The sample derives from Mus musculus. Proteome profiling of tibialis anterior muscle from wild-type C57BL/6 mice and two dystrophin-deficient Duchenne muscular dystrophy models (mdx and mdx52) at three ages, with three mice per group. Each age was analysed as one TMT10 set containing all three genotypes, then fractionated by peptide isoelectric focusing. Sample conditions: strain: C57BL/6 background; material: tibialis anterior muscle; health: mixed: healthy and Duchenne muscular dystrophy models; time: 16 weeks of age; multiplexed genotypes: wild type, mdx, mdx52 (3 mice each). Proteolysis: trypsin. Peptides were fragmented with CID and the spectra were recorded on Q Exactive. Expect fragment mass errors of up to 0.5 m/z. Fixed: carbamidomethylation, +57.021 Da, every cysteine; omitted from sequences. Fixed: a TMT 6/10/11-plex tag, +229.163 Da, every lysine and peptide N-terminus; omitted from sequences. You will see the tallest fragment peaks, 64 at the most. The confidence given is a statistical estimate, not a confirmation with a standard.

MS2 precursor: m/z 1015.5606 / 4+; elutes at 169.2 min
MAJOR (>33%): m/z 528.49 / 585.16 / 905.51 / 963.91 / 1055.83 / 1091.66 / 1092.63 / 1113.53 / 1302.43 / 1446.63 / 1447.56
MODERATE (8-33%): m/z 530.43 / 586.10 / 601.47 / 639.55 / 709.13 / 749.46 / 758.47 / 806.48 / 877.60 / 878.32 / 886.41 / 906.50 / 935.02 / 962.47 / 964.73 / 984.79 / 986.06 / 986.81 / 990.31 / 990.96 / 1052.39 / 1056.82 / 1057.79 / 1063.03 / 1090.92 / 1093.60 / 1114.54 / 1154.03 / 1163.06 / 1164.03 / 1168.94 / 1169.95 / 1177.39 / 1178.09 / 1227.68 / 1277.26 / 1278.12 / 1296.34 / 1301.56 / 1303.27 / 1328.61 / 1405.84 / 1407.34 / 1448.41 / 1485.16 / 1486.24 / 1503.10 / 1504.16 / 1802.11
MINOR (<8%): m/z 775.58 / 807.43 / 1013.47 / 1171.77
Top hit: CSNSAGVGEPSETTEVTVVGDKLDIPKAPGK
Conf.: 0.99
Modifications: only the fixed ones
Monoisotopic mass: 4058.2017 Da
Explained intensity: 63%
Bonds covered: 17 of 30
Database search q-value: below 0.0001
Source protein: Myomesin-1 (Myom1, Q62234)
Residues: 694-724
Taxon: Mus musculus
Residues whose order the peaks leave open: C1-A5, P10-E12, G20-D24, P26-K27, P29-K31
Assigned peaks:
528.49	y6++
530.43	y3
585.16	y7++
601.47	y4
749.46	b5
775.58	y16+++
806.48	b6
807.43	b6 iso1
877.60	y10++ or a7
905.51	b7
906.50	b7 iso1
962.47	b8
963.91	y12++
1013.47	y13++
1052.39	y24+++
1055.83	y6
1056.82	y6 iso1
1063.03	y14++
1091.66	b9
1092.63	b9 iso1
1113.53	y15++
1163.06	y16++
1168.94	y7
1169.95	y7 iso1
1227.68	y17++
1278.12	y18++
1328.61	y19++
1446.63	b24++
1485.16	y22++
1503.10	b25++